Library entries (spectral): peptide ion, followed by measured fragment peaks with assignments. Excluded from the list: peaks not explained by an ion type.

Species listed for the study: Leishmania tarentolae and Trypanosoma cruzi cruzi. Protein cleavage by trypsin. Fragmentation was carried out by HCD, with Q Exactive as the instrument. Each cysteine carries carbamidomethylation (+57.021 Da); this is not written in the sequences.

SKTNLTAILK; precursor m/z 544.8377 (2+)
84.0814   26 (Imm-K-NH3)
86.0970   25 (Imm-L/I)
129.1024   100 (y1-H2O)
130.0864   9 (y1-NH3)
147.1129   17 (y1)
185.1291   1 (internal AI)
198.1241   6 (b2-H2O)
199.1079   3 (b2-NH3)
216.0998   2 (internal TN)
216.1342   30 (b2)
242.1866   2 (y2-H2O)
260.1972   11 (y2)
286.1770   2 (internal LTA)
299.1728   2 (b3-H2O)
311.1721   2 (internal TNL-H2O)
317.1824   4 (b3)
329.1814   2 (internal TNL)
373.2812   4 (y3)
399.2610   1 (internal LTAI)
444.3175   4 (y4)
658.4479   4 (y6)
716.3947   3 (b7)
772.4927   7 (y7)
811.4662   2 (b8-H2O)
829.4783   3 (b8)
873.5411   19 (y8)
942.5605   2 (b9)
Match probability: 0.99

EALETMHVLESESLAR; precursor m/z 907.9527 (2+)
158.0918   4 (y1-NH3)
173.0923   9 (a2)
175.1192   33 (y1)
183.0764   7 (b2-H2O)
185.1282   7 (internal AL)
201.0870   41 (b2)
201.1235   21 (internal SL)
209.1398   7 (internal HV-CO)
213.0870   5 (internal ET-H2O)
231.0956   4 (internal ET)
237.1347   10 (internal HV)
243.1340   12 (internal LE)
246.1558   8 (y2)
269.1059   4 (internal MH)
296.1603   15 (b3-H2O)
314.1713   17 (b3)
326.1709   6 (internal LET-H2O)
344.1822   5 (internal LET)
368.1762   4 (internal MHV)
370.1548   9 (internal TMH)
415.2184   6 (a4)
425.2012   4 (b4-H2O)
443.2127   9 (b4)
446.2719   20 (y4)
469.2241   5 (internal TMHV)
526.2513   19 (b5-H2O)
544.2614   12 (b5)
575.3124   7 (y5)
657.2927   9 (b6-H2O)
662.3457   31 (y6)
784.3657   10 (a7)
791.3904   32 (y7)
794.3507   9 (b7-H2O)
812.3641   28 (b7)
883.4386   7 (a8)
893.4267   8 (b8-H2O)
898.9479   8 (parent-H2O 2+)
904.4731   100 (y8)
911.4273   23 (b8)
1003.5420   73 (y9)
1024.5110   11 (b9)
1135.5466   5 (b10-H2O)
1140.6044   81 (y10)
1153.5452   5 (b10)
1271.6494   29 (y11)
1369.6289   4 (b12)
1372.6902   30 (y12)
1501.7361   12 (y13)
Match probability: 0.99

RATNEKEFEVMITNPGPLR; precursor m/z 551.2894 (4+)
175.1191   16 (y1)
270.1691   7 (y5 2+)
329.1908   4 (b3)
376.1886   5 (internal FEV)
385.2560   16 (y3)
442.2784   32 (y4)
443.2335   4 (b4)
522.3011   9 (y5-NH3)
539.3306   100 (y5)
572.2713   10 (b5)
602.8019   5 (b10 2+)
668.3192   3 (b11 2+)
700.3721   9 (b6)
737.3969   4 (y7-NH3)
754.4236   16 (y7)
829.4193   4 (b7)
867.5145   3 (y8)
1105.5264   4 (b9)
Match probability: 0.99

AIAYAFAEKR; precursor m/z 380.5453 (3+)
84.0452   1 (Imm-E-H2O)
84.0813   4 (Imm-K-NH3)
86.0970   100 (Imm-L/I)
120.0811   10 (Imm-F)
136.0758   50 (Imm-Y)
157.1337   88 (a2)
175.1190   13 (y1)
185.1286   16 (b2)
191.1180   8 (internal AF-CO)
207.1129   61 (internal AY-CO)
219.1129   3 (internal AF)
235.1078   34 (internal AY)
286.1872   1 (y2-NH3)
303.2143   13 (y2)
306.1451   8 (internal AYA)
325.6821   1 (y5 2+)
361.2022   1 (y6 2+)
432.2554   5 (y3)
442.7365   1 (y7 2+)
478.2530   1 (y8 2+)
503.2941   17 (y4)
633.3358   1 (y5-NH3)
650.3635   21 (y5)
704.3726   2 (y6-NH3)
721.4000   33 (y6)
884.4672   3 (y7)
Match probability: 0.99

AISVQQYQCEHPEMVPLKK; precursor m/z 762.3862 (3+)
157.1337   100 (a2)
159.1128   44 (internal SV-CO)
183.1491   6 (internal PL-CO)
185.1285   44 (b2)
187.1079   17 (internal SV)
201.1232   2 (internal IS)
211.1441   8 (internal PL)
228.1338   6 (internal VQ)
254.1497   42 (b3-H2O)
257.1242   12 (internal QQ)
257.1970   3 (y2-H2O)
272.1601   26 (b3)
275.2072   17 (y2)
292.1282   5 (internal QY)
315.1653   12 (internal SVQ)
339.2392   19 (internal PLK)
343.2351   3 (a4)
353.2182   17 (b4-H2O)
371.2289   3 (b4)
388.2902   3 (y3)
420.1873   7 (internal QQY)
443.2261   4 (internal SVQQ)
485.3446   54 (y4)
584.4138   4 (y5)
715.4542   5 (y6)
941.5496   28 (y8)
1051.0065   3 (y17 2+)
1051.5122   4 (y17 2+ isotope)
1078.6072   9 (y9)
1207.6537   4 (y10)
1367.6841   6 (y11)
1658.8040   3 (y13)
Match probability: 0.99

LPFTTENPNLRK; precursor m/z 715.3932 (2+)
120.0811   86 (Imm-F)
129.1026   51 (y1-H2O)
183.1494   72 (a2)
211.1441   100 (b2)
217.1339   80 (internal PF-CO)
245.1293   73 (internal PF)
346.1753   24 (internal PFT)
358.2130   31 (b3)
459.2603   18 (b4)
542.2955   12 (b5-H2O)
627.3919   39 (y5)
741.4344   38 (y6)
870.4747   30 (y7)
971.5253   54 (y8)
1055.5509   21 (y9-NH3)
1072.5818   78 (y9)
1219.6381   51 (y10)
Match probability: 0.99